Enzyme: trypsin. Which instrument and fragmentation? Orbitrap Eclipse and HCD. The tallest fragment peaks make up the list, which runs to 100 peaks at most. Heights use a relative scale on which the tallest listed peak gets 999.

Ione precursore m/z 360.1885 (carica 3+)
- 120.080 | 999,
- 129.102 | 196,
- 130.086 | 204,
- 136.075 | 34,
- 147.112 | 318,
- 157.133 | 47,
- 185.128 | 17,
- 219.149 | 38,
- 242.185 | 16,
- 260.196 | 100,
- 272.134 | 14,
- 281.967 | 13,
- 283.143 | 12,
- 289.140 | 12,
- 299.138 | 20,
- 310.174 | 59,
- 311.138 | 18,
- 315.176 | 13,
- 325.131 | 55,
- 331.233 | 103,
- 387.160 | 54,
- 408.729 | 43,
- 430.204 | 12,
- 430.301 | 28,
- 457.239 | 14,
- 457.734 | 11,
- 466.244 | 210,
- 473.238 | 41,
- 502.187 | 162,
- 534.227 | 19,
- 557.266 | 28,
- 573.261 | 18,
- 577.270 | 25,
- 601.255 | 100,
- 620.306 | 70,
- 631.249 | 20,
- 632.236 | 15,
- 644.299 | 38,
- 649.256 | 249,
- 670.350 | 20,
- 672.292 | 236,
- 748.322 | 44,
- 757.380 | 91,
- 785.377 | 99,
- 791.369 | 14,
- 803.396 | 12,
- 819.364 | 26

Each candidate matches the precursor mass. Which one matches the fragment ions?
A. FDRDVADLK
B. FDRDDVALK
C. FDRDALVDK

B
The number of matched b and y ions is 6 for A, 11 for B and 4 for C.

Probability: 99%
Labelled peaks: 147.112 [y1] | 260.196 [y2] | 331.233 [y3] | 430.301 [y4] | 408.729 [y7^2+] | 466.244 [y8^2+] | 534.227 [b4] | 649.256 [b5] | 325.131 [b5^2+] | 748.322 [b6] | 819.364 [b7] | 129.102 [y1-H2O] | 130.086 [y1-NH3] | 242.185 [y2-H2O] | 457.239 [y8-H2O^2+] | 457.734 [y8-NH3^2+] | 631.249 [b5-H2O] | 632.236 [b5-NH3] | 791.369 [a7] | 157.133 [internal AL-CO] | 185.128 [internal AL] | 272.134 [internal DR] | 387.160 [internal DRD] | 502.187 [internal DRDD] | 120.080 [immonium F]